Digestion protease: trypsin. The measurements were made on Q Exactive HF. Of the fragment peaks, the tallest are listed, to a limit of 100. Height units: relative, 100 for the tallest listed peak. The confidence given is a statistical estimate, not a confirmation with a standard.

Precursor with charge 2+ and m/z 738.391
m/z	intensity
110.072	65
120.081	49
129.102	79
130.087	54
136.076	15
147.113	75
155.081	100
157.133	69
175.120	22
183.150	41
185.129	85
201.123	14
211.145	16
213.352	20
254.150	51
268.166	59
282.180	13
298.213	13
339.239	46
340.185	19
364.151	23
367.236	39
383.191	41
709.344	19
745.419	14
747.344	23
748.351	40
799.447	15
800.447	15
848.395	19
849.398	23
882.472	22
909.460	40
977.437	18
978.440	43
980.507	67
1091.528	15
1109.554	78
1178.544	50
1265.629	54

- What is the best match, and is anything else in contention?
  LPGVEATVNFATEK
Assignment confidence: 0.99
Competing matches: -

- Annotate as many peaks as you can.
  m/z 129.102: y1-H2O
m/z 1109.554: y10
m/z 147.113: y1
m/z 980.507: y9
m/z 268.166: b3
m/z 130.087: y1-NH3
m/z 1265.629: y12
m/z 254.150: internal PGV
m/z 120.081: immonium F
m/z 339.239: a4
m/z 383.191: internal PGVE
m/z 183.150: a2
m/z 909.460: y8
m/z 367.236: b4
m/z 709.344: y6
m/z 211.145: b2
m/z 1091.528: y10-H2O